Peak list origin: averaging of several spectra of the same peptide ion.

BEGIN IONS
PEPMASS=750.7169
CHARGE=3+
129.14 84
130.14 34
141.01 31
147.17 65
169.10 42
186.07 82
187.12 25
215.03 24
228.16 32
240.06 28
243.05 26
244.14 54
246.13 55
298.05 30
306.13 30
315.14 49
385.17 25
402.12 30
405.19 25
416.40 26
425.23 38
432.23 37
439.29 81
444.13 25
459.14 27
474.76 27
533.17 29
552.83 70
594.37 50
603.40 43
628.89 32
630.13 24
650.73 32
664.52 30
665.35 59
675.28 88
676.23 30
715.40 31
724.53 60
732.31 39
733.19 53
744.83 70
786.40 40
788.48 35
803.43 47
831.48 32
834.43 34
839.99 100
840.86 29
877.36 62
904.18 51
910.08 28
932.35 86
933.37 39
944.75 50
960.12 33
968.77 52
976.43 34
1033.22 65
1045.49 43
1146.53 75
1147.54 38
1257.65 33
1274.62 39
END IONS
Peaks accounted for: 147.17 = y1, 186.07 = b2, 228.16 = y2-H2O, 246.13 = y2, 315.14 = b3, 402.12 = y8 2+, 432.23 = y4, 439.29 = b8 2+, 444.13 = b4, 552.83 = b10 2+, 603.40 = b11 2+, 675.28 = y7, 676.23 = y7 M+1, 724.53 = b13 2+, 744.83 = p-H2O 3+, 788.48 = b14 2+, 803.43 = y8, 839.99 = y16 2+, 877.36 = b8, 904.18 = y17 2+, 910.08 = b17 2+, 932.35 = y9, 933.37 = y9 M+1, 968.77 = y18 2+, 976.43 = b9, 1033.22 = y19 2+, 1045.49 = y10, 1146.53 = y11, 1147.54 = y11 M+1, 1274.62 = y12
Best hit: ANEEKPAHVQTLEQGGESVVK, probability 0.99
Modifications: none; Bonds covered: 14 of 20; Stretches of unproven order: A1-N2, P6-H8, G15-E17, S18-V19

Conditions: The sample was sourced from Zea mays. Spectra were acquired by HCD fragmentation. Low-resolution MS/MS; allow 0.5 m/z on fragment masses.